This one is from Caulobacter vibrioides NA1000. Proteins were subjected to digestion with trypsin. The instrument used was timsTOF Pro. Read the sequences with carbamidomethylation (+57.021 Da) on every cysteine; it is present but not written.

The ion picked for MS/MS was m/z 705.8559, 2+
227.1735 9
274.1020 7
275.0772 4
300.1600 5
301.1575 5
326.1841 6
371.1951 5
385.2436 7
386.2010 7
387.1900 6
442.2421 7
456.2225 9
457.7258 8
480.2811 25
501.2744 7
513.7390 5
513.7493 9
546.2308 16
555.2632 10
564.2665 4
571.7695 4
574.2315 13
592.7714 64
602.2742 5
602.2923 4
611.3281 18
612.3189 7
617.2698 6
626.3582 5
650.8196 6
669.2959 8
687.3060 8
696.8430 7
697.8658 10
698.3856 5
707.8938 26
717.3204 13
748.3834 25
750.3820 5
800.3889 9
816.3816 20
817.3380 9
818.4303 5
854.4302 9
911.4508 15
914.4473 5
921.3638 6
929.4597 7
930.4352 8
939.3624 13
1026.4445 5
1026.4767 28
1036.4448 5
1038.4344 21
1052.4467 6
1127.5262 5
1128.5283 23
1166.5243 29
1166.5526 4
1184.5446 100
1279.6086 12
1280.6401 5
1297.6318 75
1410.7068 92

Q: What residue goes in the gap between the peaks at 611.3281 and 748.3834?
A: Subtraction gives 137.0553, which matches the residue mass of histidine (H) (137.0589).

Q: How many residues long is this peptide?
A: Residues: 12.

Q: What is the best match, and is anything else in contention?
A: ILGTDYHMSFVK
Estimated confidence: 99%

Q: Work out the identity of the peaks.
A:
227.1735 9 b2
274.1020 7 internal GTD
275.0772 4 ?
300.1600 5 ?
301.1575 5 ?
326.1841 6 ?
371.1951 5 ?
385.2436 7 b4
386.2010 7 ?
387.1900 6 internal LGTD
442.2421 7 ?
456.2225 9 y7^2
457.7258 8 ?
480.2811 25 y4
501.2744 7 ?
513.7390 5 y8^2
513.7493 9 ?
546.2308 16 ?
555.2632 10 y9-H2O^2
564.2665 4 y9^2
571.7695 4 ?
574.2315 13 ?
592.7714 64 y10^2
602.2742 5 ?
602.2923 4 ?
611.3281 18 y5
612.3189 7 ?
617.2698 6 ?
626.3582 5 ?
650.8196 6 ?
669.2959 8 ?
687.3060 8 ?
696.8430 7 precursor-H2O^2
697.8658 10 ?
698.3856 5 ?
707.8938 26 ?
717.3204 13 ?
748.3834 25 y6
750.3820 5 ?
800.3889 9 b7
816.3816 20 ?
817.3380 9 ?
818.4303 5 ?
854.4302 9 ?
911.4508 15 y7
914.4473 5 ?
921.3638 6 ?
929.4597 7 ?
930.4352 8 ?
939.3624 13 ?
1026.4445 5 ?
1026.4767 28 y8
1036.4448 5 ?
1038.4344 21 ?
1052.4467 6 ?
1127.5262 5 y9
1128.5283 23 ?
1166.5243 29 y10-H2O
1166.5526 4 ?
1184.5446 100 y10
1279.6086 12 y11-H2O
1280.6401 5 ?
1297.6318 75 y11
1410.7068 92 precursor

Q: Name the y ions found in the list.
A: y4, y5, y6, y7, y8, y9, y10 and y11.